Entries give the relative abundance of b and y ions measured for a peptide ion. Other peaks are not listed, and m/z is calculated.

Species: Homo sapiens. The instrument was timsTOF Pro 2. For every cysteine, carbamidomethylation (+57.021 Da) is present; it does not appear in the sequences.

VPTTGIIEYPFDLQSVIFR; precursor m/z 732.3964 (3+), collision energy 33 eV
BEGIN PEAKS
322.187 <45> <y_2>
399.224 <17> <b_4>
435.271 <100> <y_3>
456.245 <52> <b_5>
534.340 <60> <y_4>
611.335 <73> <y_10++>
621.372 <62> <y_5>
682.413 <89> <b_7>
692.867 <60> <y_11++>
749.430 <57> <y_6>
757.388 <30> <y_12++>
811.456 <40> <b_8>
862.515 <53> <y_7>
898.983 <31> <y_15++>
974.519 <52> <b_9>
977.541 <50> <y_8>
1124.610 <22> <y_9>
1221.663 <27> <y_10>
1333.667 <40> <b_12>
1446.751 <17> <b_13>
END PEAKS

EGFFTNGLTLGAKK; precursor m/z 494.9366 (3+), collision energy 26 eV
BEGIN PEAKS
258.679 <39> <y_5++>
275.208 <21> <y_2>
394.255 <28> <y_8++>
403.266 <26> <y_4>
451.277 <43> <y_9++>
501.801 <22> <y_10++>
516.350 <22> <y_5>
575.335 <100> <y_11++>
582.256 <23> <b_5>
617.398 <30> <y_6>
648.869 <20> <y_12++>
677.380 <18> <y_13++>
730.482 <10> <y_7>
753.320 <13> <b_7>
787.504 <20> <y_8>
901.547 <33> <y_9>
1002.594 <17> <y_10>
1149.663 <13> <y_11>
END PEAKS

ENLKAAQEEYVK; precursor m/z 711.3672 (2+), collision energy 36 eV
BEGIN PEAKS
244.093 <71> <b_2>
246.181 <56> <y_2>
357.177 <84> <b_3>
409.245 <100> <y_3>
485.272 <33> <b_4>
538.287 <81> <y_4>
556.309 <30> <b_5>
627.346 <18> <b_6>
667.330 <23> <y_5>
755.405 <22> <b_7>
795.388 <74> <y_6>
866.425 <44> <y_7>
884.447 <22> <b_8>
937.463 <78> <y_8>
1013.490 <30> <b_9>
1065.557 <57> <y_9>
1176.553 <52> <b_10>
1178.642 <53> <y_10>
END PEAKS

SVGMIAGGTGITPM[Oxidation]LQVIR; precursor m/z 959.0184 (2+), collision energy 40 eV
BEGIN PEAKS
288.203 <49> <y_2>
375.170 <40> <b_4>
387.271 <40> <y_3>
488.254 <100> <b_5>
559.291 <38> <b_6>
616.312 <19> <b_7>
628.414 <18> <y_5>
673.334 <9> <b_8>
774.381 <57> <b_9>
831.403 <21> <b_10>
872.502 <52> <y_7>
944.487 <31> <b_11>
973.550 <17> <y_8>
1045.535 <56> <b_12>
1086.634 <49> <y_9>
1142.587 <37> <b_13>
1143.655 <39> <y_10>
1244.703 <29> <y_11>
1301.725 <32> <y_12>
1358.746 <19> <y_13>
1402.707 <19> <b_15>
1429.783 <29> <y_14>
1542.867 <37> <y_15>
1673.908 <30> <y_16>
END PEAKS

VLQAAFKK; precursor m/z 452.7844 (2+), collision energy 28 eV
BEGIN PEAKS
275.208 <89> <y_2>
412.255 <35> <b_4>
422.276 <91> <y_3>
493.313 <15> <y_4>
564.350 <100> <y_5>
692.409 <91> <y_6>
805.493 <69> <y_7>
END PEAKS

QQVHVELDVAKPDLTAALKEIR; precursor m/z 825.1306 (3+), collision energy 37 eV
BEGIN PEAKS
288.203 <61> <y_2>
417.246 <22> <y_3>
524.775 <65> <b_9++>
560.293 <66> <b_10++>
592.320 <43> <b_5>
613.859 <60> <y_11++>
624.341 <49> <b_11++>
658.425 <46> <y_5>
672.867 <100> <b_12++>
677.906 <25> <y_12++>
729.462 <50> <y_6>
730.381 <9> <b_13++>
762.959 <47> <y_14++>
786.923 <22> <b_14++>
820.473 <59> <y_15++>
901.547 <9> <y_8>
941.536 <65> <y_17++>
949.474 <22> <b_8>
965.026 <37> <b_18++>
1048.542 <18> <b_9>
1059.599 <9> <y_19++>
1119.579 <22> <b_10>
1226.710 <47> <y_11>
END PEAKS

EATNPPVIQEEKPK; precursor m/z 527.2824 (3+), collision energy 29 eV
BEGIN PEAKS
244.166 <11> <y_2>
302.135 <11> <b_3>
372.261 <4> <y_3>
416.178 <6> <b_4>
436.248 <7> <y_7++>
485.782 <6> <y_8++>
501.303 <6> <y_4>
513.230 <8> <b_5>
534.308 <41> <y_9++>
582.835 <100> <y_10++>
610.283 <5> <b_6>
630.346 <18> <y_5>
639.856 <7> <y_11++>
690.380 <6> <y_12++>
709.352 <8> <b_7>
725.899 <2> <y_13++>
758.404 <19> <y_6>
822.436 <4> <b_8>
871.488 <32> <y_7>
970.557 <11> <y_8>
1067.609 <14> <y_9>
1164.662 <5> <y_10>
END PEAKS

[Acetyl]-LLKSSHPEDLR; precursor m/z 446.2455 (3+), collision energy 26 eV
BEGIN PEAKS
427.212 <51> <y_7++>
484.313 <29> <b_4>
532.273 <52> <y_4>
581.809 <22> <b_10++>
591.317 <58> <y_10++>
629.325 <43> <y_5>
853.416 <100> <y_7>
1049.526 <13> <b_9>
1068.543 <33> <y_9>
END PEAKS

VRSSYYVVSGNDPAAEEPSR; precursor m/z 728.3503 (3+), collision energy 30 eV
BEGIN PEAKS
256.177 <16> <b_2>
262.151 <17> <y_2>
359.204 <52> <y_3>
428.222 <24> <b_7++>
428.712 <34> <y_8++>
430.241 <7> <b_4>
477.756 <28> <b_8++>
486.225 <26> <y_9++>
488.246 <27> <y_4>
521.272 <26> <b_9++>
543.247 <27> <y_10++>
549.783 <28> <b_10++>
571.757 <21> <y_11++>
593.304 <18> <b_5>
606.804 <13> <b_11++>
615.273 <52> <y_12++>
617.289 <31> <y_5>
664.318 <49> <b_12++>
664.807 <32> <y_13++>
688.326 <37> <y_6>
712.844 <18> <b_13++>
714.342 <19> <y_14++>
748.362 <11> <b_14++>
756.367 <61> <b_6>
759.363 <35> <y_7>
783.881 <20> <b_15++>
795.873 <27> <y_15++>
848.402 <16> <b_16++>
855.436 <54> <b_7>
856.416 <100> <y_8>
912.924 <39> <b_17++>
954.504 <35> <b_8>
971.443 <13> <y_9>
1041.536 <30> <b_9>
1085.486 <9> <y_10>
1098.558 <15> <b_10>
1142.507 <26> <y_11>
1212.601 <11> <b_11>
1229.539 <17> <y_12>
1327.628 <16> <b_12>
1328.608 <13> <y_13>
END PEAKS

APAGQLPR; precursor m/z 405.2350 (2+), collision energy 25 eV
BEGIN PEAKS
240.134 <11> <b_3>
272.172 <17> <y_2>
385.256 <10> <y_3>
425.214 <11> <b_5>
513.314 <6> <y_4>
538.298 <10> <b_6>
570.336 <37> <y_5>
641.373 <100> <y_6>
738.426 <35> <y_7>
END PEAKS